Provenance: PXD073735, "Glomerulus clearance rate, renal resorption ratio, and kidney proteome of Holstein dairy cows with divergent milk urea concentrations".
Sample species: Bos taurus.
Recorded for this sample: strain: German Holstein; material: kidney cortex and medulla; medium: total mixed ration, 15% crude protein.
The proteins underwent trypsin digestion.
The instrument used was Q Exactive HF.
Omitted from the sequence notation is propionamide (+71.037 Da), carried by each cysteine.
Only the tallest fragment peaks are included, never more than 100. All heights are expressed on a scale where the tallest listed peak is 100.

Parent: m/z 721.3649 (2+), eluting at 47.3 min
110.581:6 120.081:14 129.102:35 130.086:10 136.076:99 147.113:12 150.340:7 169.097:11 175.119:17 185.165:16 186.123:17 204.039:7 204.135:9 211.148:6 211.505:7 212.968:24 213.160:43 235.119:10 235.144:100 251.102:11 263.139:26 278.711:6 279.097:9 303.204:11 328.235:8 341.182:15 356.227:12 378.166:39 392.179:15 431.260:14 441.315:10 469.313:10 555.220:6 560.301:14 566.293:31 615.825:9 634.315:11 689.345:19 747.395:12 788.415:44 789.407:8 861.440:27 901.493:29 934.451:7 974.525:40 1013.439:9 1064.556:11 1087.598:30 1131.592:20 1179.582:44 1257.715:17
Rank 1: YVDYLVEEQGVK (confidence 99%)
Formula: C66H100N14O22 | Intensity explained: 59% | Source protein: N-acetylneuraminate lyase (NPL, Q29RY9) | Observed mass: 1440.715 Da
Fragment ions: y1-H2O = 129.10 | y1-NH3 = 130.09 | imm Y = 136.08 | y1 = 147.11 | internal LV-CO = 185.17 | internal LV = 213.16 | a2 = 235.14 | internal DY-CO = 251.10 | b2 = 263.14 | internal DY = 279.10 | y3 = 303.20 | b3 = 378.17 | internal DYL = 392.18 | y4 = 431.26 | y5 = 560.30 | y6 = 689.35 | y7 = 788.42 | y8 = 901.49 | y9 = 1064.56 | y10 = 1179.58
Another precursor seems to contribute: GKGIIINISSVADR, 2+, precursor 721.92. Ions: y1 = 175.12 | b2 = 186.12 | b4 = 356.23 | b5 = 469.31 | y6 = 634.32 | y7 = 747.40 | y8 = 861.44 | y9 = 974.53 | y12 = 1257.72